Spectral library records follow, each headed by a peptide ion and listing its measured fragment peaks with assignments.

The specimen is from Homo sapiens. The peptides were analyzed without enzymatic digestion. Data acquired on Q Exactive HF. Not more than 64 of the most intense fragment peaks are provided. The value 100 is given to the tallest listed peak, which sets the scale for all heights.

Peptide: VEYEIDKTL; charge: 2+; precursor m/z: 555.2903
101.072 / 2
102.055 / 3 <immonium E>
110.072 / 3
120.081 / 8
129.103 / 25
132.102 / 4 <y1>
136.076 / 11 <immonium Y>
157.098 / 2
157.134 / 11
173.129 / 2
178.151 / 5
185.093 / 8
185.129 / 5
199.181 / 2
201.124 / 23 <a2>
226.119 / 2
229.119 / 23 <b2>
233.150 / 2 <y2>
243.135 / 2
244.130 / 5
265.119 / 5
280.167 / 13
293.114 / 8
298.177 / 7
315.186 / 2
333.156 / 4
357.215 / 3 <IDK internal>
361.246 / 4 <y3>
371.728 / 3
373.136 / 2
392.183 / 3 <b3>
458.262 / 3 <y4-H2O>
463.770 / 100
476.273 / 6 <y4>
521.226 / 6 <b4>
532.311 / 2
545.315 / 2
578.437 / 2
589.358 / 11 <y5>
607.877 / 2
623.349 / 3
629.364 / 61
649.322 / 4
654.859 / 2
655.988 / 2
700.391 / 3 <y6-H2O>
710.149 / 2
718.401 / 11 <y6>
731.408 / 2
742.321 / 2
742.449 / 15
750.370 / 8
769.780 / 2
829.481 / 23
839.465 / 2
862.406 / 2
864.377 / 4
879.414 / 2
881.465 / 43 <y7>
908.522 / 7
926.534 / 45
978.478 / 3 <b8>
992.497 / 2 <y8-H2O>
1010.507 / 11 <y8>
Confidence in the match: very strong, 99%

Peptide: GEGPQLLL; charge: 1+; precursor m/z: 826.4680
101.071 / 3 <immonium Q>
110.072 / 10
120.081 / 13
129.103 / 9
136.076 / 5
140.119 / 5
178.153 / 10
200.140 / 5
212.104 / 3
223.156 / 4
226.119 / 6 <PQ internal>
226.156 / 6
251.151 / 10
283.141 / 7 <GPQ internal>
293.114 / 3
339.203 / 5 <PQL internal>
350.220 / 3
364.235 / 3
368.230 / 3
394.173 / 5
396.225 / 11 <GPQL internal>
413.241 / 3
414.215 / 4
434.168 / 4
442.267 / 3
451.195 / 4 <b5-H2O>
452.179 / 7 <b5-NH3>
452.288 / 5 <PQLL internal>
462.236 / 3
469.205 / 12 <b5>
471.257 / 4
479.263 / 8
481.315 / 6
492.283 / 4
507.257 / 6
509.310 / 21
537.269 / 8
547.253 / 11
550.300 / 8
554.295 / 18 <a6>
564.279 / 20 <b6-H2O>
565.263 / 17 <b6-NH3>
566.331 / 4
582.290 / 77 <b6>
583.383 / 16 <y5>
584.342 / 4
620.342 / 4
635.390 / 4
640.405 / 17 <y6>
649.369 / 5
650.353 / 11
660.337 / 7
663.385 / 29
667.380 / 30 <a7>
677.364 / 32 <b7-H2O>
678.348 / 14 <b7-NH3>
685.369 / 3
695.375 / 100 <b7>
713.364 / 10
727.380 / 6
781.425 / 3
790.448 / 3
798.454 / 17
808.459 / 15 <precursor-H2O>
Confidence in the match: very strong, 99%